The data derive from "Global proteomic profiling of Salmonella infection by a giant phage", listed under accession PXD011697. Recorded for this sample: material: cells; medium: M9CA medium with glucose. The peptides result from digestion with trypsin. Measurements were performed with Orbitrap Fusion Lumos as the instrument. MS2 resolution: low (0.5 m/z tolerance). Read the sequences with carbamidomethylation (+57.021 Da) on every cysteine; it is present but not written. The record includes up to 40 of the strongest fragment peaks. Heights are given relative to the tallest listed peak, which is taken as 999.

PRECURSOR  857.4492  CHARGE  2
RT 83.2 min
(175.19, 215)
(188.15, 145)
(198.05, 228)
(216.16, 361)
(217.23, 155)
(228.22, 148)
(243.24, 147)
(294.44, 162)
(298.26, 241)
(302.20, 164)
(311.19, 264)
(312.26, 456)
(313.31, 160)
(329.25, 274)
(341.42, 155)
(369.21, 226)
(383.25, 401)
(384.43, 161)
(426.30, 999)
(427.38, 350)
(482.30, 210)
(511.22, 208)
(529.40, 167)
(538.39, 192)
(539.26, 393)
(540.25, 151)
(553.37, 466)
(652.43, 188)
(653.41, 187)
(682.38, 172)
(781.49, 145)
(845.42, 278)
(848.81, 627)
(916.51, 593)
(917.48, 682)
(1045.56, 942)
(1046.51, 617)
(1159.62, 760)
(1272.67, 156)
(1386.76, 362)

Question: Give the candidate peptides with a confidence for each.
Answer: QSLGGLIEAYEAVAHR
Conf.: 99%

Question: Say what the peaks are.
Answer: y1 = 175.19, a2 = 188.15, b2-18 = 198.05, b2 = 216.16, b3-18 = 311.19, y2 = 312.26, b3 = 329.25, b4-17 = 369.21, y3 = 383.25, b5-17 = 426.30, b5-17 isotope = 427.38, y4 = 482.30, b6-18 = 538.39, b6-17 = 539.26, b6-17 isotope = 540.25, y5 = 553.37, b7-17 = 652.43, y6 = 682.38, b8-17 = 781.49, y7 = 845.42, precursor-18(2+) = 848.81, y8 = 916.51, y9 = 1045.56, y9 isotope = 1046.51